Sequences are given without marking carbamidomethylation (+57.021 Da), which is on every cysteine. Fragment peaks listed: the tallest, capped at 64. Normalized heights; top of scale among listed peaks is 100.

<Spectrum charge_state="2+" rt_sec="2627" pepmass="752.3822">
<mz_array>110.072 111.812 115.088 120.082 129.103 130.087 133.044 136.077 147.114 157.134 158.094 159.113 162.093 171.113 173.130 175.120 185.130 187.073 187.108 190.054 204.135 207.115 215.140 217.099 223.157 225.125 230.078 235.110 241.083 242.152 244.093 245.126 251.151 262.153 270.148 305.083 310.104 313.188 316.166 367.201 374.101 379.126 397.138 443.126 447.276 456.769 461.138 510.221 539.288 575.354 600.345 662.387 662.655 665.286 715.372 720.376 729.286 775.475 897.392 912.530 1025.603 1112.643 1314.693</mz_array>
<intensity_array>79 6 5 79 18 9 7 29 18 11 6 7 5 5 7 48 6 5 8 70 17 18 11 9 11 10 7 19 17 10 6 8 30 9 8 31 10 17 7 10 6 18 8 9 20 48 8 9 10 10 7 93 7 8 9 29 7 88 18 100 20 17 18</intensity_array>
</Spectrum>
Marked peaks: 110.07 is imm H, 158.09 is y1-17, 175.12 is y1, 190.05 is b1, 223.16 is int. IH-28, 241.08 is b2-64, 245.13 is y2-17, 251.15 is int. IH, 262.15 is y2, 305.08 is b2, 374.10 is b3-18, 456.77 is y8^2, 461.14 is b4-18, 575.35 is y5, 600.35 is y11^2, 662.39 is y6, 729.29 is b6, 775.48 is y7, 912.53 is y8, 1025.60 is y9, 1112.64 is y10, 1314.69 is y12
What it could be:
1. (ac)-M(ox)DSSIHLSSLISR (99%)
Mass error: +6.6 ppm | Backbone bonds with an ion: 10 of 12 | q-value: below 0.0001 | Protein: Cysteine-rich protein 2-binding protein (KAT14, Q9H8E8) | Residues: 1-13

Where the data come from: Species of origin: Homo sapiens. Sample conditions: strain: Flp-In T-REx HEK293; material: cell lysate; genotype: stable expression of EGFP-CALCOCO1; treatment: bait: EGFP-CALCOCO1; extract: GFP immunoprecipitate. Cleavage enzyme: trypsin. Fragmentation was carried out by HCD, with Q Exactive as the instrument.